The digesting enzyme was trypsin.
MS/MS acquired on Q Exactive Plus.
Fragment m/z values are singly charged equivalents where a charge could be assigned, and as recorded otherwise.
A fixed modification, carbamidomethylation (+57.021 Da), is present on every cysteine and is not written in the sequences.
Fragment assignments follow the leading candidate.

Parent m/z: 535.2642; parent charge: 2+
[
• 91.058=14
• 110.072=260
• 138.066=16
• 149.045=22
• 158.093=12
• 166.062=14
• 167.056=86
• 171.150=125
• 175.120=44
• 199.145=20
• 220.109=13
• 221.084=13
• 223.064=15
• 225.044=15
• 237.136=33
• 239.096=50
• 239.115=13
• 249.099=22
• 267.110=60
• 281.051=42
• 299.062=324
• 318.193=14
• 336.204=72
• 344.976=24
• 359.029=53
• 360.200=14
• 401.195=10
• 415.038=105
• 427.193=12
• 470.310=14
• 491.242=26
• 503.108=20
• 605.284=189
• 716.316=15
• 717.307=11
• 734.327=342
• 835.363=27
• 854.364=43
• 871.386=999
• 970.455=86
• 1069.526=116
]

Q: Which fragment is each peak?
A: [(110.072, "Imm-H"), (158.093, "y1-NH3"), (171.150, "a2"), (175.120, "y1"), (199.145, "b2"), (237.136, "int VH"), (239.115, "int HE-CO"), (249.099, "int HE-H2O"), (267.110, "int HE"), (318.193, "b3-H2O"), (336.204, "b3"), (360.200, "y3"), (427.193, "y7-H2O²⁺"), (491.242, "y4"), (605.284, "y5"), (716.316, "y6-H2O"), (717.307, "y6-NH3"), (734.327, "y6"), (854.364, "y7-NH3"), (871.386, "y7"), (970.455, "y8"), (1069.526, "precursor")]

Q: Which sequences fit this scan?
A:
1. VVHENMNAR - very high, 99%

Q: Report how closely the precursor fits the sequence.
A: The m/z calculates to 535.2640, so the error is +0.4 ppm.

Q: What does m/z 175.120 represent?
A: m/z 175.120 corresponds to y1, i.e. the last residue (R), charge 1+.